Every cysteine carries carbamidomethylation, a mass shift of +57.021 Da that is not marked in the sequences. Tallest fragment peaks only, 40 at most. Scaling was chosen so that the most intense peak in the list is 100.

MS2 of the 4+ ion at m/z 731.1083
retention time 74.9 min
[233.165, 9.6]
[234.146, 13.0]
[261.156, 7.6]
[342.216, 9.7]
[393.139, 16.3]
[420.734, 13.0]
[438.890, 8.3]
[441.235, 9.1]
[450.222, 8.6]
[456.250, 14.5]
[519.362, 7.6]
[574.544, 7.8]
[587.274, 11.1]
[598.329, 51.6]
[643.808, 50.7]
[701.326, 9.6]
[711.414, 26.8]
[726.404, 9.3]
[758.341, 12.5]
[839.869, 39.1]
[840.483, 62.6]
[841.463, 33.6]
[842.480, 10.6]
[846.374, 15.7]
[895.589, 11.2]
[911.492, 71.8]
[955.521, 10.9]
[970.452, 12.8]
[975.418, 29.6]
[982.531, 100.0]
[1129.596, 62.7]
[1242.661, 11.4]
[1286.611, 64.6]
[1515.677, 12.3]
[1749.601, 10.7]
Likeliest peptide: VRINDLEAAFIYNDPTLEVCHSESK isolated at M+1
Estimated probability: 90%
Modifications: only the fixed ones
Molecular formula: C127H198N34O43S
Bonds covered: 15 of 24
Protein: Transcription initiation factor TFIID subunit 2 (TAF2, Q6P1X5)
Species: Homo sapiens
Measured neutral mass: 2920.404 Da (M+1 peak)
Order not fixed by the main ion series: V1-D5, P15-L17, V19-C20, S22-E23, S24-K25
Peaks accounted for:
- y2, 234.146
- internal YND, 393.139
- b7++, 420.734
- internal PTLE, 441.235
- y4, 450.222
- b8++, 456.250
- y5, 587.274
- b5, 598.329
- y11++, 643.808
- y12++, 701.326
- b6, 711.414
- y13++, 758.341
- y14++, 839.869
- y7, 846.374
- b8, 911.492
- y8, 975.418
- b9, 982.531
- b10, 1129.596
- y11, 1286.611
- y13, 1515.677

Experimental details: In terms of species, the sample is from Homo sapiens. Peptides were produced with trypsin as the protease. Fragmentation by HCD.